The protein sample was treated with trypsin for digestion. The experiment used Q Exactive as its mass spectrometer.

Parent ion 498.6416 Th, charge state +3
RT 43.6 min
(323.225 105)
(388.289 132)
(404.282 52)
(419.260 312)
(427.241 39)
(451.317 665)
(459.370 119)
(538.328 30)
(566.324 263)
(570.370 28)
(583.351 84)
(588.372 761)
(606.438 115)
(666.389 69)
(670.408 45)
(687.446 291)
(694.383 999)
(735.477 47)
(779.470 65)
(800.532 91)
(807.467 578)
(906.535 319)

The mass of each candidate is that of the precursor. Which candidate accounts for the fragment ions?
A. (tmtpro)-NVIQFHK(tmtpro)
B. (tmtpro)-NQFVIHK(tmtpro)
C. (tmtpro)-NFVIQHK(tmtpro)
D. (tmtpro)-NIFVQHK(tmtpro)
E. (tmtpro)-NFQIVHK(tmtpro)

(tmtpro)-NFQIVHK(tmtpro), labeled E. Matching b and y ions: 5 for A, 7 for B, 6 for C, 5 for D and 10 for E.

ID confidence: secure, 99%
What each peak is:
419.260 b1
451.317 y1
538.328 y6^2
566.324 b2
570.370 y2-H2O
588.372 y2
666.389 a3
687.446 y3
694.383 b3
779.470 a4
800.532 y4
807.467 b4
906.535 b5